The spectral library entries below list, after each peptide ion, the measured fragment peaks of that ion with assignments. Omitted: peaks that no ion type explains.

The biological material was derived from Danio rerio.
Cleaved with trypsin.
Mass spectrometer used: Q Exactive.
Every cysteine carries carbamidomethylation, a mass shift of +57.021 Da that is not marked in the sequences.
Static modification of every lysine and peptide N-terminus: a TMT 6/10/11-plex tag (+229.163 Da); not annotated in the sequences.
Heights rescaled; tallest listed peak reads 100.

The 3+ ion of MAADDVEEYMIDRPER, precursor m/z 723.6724
102.056		16.30 imm(E)
112.087		8.81 imm(R-NH3)
136.076		50.23 imm(Y)
175.119		32.26 y1
227.103		6.78 int PE
230.170		100.00 cleaved tag
279.161		20.52 y4++
333.216		5.98 a1
361.211		19.69 b1
383.205		5.35 y3-H2O
401.215		30.17 y3
422.154		6.13 int EEY
432.248		7.54 b2
540.291		5.26 y4-NH3
618.311		22.25 b4
655.315		9.30 y5-NH3
733.340		75.66 b5
768.398		6.33 y6-NH3
832.408		8.66 b6
899.434		7.03 y7-NH3
961.448		7.17 b7
1090.491		5.69 b8
Match probability: 0.99